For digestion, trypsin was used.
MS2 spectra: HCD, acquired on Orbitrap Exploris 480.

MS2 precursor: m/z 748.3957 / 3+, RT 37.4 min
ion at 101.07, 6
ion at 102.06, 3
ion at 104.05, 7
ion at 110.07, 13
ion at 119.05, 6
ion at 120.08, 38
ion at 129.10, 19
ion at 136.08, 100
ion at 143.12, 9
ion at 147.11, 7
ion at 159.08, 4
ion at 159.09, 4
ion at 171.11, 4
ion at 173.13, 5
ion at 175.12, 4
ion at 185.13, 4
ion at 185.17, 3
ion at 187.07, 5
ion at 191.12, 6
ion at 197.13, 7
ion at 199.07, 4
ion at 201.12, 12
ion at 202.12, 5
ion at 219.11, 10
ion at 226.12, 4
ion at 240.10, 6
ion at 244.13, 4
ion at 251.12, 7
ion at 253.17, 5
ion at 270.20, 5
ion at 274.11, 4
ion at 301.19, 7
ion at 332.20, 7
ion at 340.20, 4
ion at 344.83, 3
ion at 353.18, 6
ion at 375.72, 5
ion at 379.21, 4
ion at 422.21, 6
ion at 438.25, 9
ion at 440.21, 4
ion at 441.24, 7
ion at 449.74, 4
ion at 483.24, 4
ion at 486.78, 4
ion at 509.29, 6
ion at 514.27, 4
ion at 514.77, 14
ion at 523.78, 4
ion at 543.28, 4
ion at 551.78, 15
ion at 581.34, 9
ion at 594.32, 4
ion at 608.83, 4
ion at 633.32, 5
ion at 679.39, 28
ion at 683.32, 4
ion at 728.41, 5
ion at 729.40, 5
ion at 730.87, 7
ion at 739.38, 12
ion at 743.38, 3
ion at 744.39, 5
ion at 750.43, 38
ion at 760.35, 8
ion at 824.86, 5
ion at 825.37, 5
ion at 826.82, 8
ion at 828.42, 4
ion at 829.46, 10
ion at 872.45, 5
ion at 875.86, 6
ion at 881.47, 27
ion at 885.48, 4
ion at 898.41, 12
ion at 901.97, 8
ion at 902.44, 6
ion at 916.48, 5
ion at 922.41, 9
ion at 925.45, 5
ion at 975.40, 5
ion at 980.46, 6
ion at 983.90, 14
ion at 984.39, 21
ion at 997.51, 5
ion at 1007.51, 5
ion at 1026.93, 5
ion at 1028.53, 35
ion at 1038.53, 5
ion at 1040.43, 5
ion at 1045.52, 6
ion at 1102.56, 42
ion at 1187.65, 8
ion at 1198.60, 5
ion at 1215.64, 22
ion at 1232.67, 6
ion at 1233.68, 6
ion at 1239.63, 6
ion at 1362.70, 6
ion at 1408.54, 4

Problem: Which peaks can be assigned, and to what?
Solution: y1 +K at 147.11; y3 +GP at 301.19; y4 +H at 438.25; y5 +A at 509.29; y7 +GL at 679.39; y7(2+) at 340.20; y8 +A at 750.43; y8(2+) at 375.72; y9 +M at 881.47; y9(2+) at 441.24; y10 +F at 1028.53; y10(2+) at 514.77; b2 +LR at 270.20; b5 +PVD at 581.34; b6 +F at 728.41; b7 +T at 829.46; b8 +S at 916.48; b9 +E at 1045.52; b10 +G at 1102.56; b10(2+) at 551.78; b11 +I at 1215.64; b12 +F at 1362.70; y1-18 at 129.10; b2-17 at 253.17; b3-18(2+) at 175.12; b8-18(2+) at 449.74; b9-18(2+) at 514.27; b10-17(2+) at 543.28; b11-17 at 1198.60; a11 at 1187.65; internal GI-28 at 143.12; internal EG-28 at 159.08; internal GI at 171.11; internal LA at 185.13; internal EG at 187.07; internal PV at 197.13; internal SEG at 274.11; internal GLAH at 379.21; imm(E) at 102.06; imm(M) at 104.05; imm(H) at 110.07; imm(F) at 120.08

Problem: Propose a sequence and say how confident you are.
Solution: LRPVDFTSEGIFMAGLAHGPK [very strong]

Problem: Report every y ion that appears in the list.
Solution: y1, y3, y4, y5, y7, y8, y9 and y10.

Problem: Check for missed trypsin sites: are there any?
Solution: Missed sites: 0.

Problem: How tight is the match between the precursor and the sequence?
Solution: The calculated m/z comes out at 748.3929, for an error of +3.7 ppm.